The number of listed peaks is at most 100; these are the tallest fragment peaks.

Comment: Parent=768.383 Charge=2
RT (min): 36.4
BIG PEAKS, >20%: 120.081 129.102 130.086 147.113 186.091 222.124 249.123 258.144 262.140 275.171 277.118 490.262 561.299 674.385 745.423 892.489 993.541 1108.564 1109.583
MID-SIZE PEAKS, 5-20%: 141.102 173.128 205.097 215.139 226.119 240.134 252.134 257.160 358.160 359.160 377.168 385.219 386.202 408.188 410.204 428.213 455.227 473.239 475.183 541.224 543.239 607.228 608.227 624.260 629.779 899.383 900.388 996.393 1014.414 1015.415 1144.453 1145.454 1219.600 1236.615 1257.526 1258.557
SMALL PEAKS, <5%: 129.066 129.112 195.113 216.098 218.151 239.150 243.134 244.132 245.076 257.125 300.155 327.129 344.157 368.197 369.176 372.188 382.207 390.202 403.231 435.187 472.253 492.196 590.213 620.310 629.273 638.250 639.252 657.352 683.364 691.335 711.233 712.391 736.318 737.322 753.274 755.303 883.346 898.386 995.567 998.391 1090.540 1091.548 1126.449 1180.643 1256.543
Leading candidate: [Acetyl]-EKQDTFALASQQK (0.90)
Elemental formula: C66H106N18O24
Monoisotopic mass: 1534.7627 Da
Explained intensity: 56%
From protein: 3-ketoacyl-CoA thiolase, peroxisomal (ACAA1, P09110)
Precursor neutral mass: 1534.751 Da
Fragment matches: 147.113 y1; 275.171 y2; 403.231 y3; 490.262 y4; 561.299 y5; 674.385 y6; 745.423 y7; 892.489 y8; 993.541 y9; 1108.564 y10; 1236.615 y11; 300.155 b2; 428.213 b3; 543.239 b4; 129.102 y1-H2O; 130.086 y1-NH3; 257.160 y2-H2O; 258.144 y2-NH3; 385.219 y3-H2O; 386.202 y3-NH3; 472.253 y4-H2O; 473.239 y4-NH3; 657.352 y6-NH3; 1090.540 y10-H2O; 1091.548 y10-NH3; 1219.600 y11-NH3; 410.204 b3-H2O; 216.098 internal SQ; 249.123 internal TF; 257.125 internal QQ; 344.157 internal SQQ; 372.188 internal KQD; 435.187 internal DTFA; 120.081 Imm-F

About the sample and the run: This sample is of Homo sapiens origin. The protease used was trypsin. Fragmentation technique: HCD.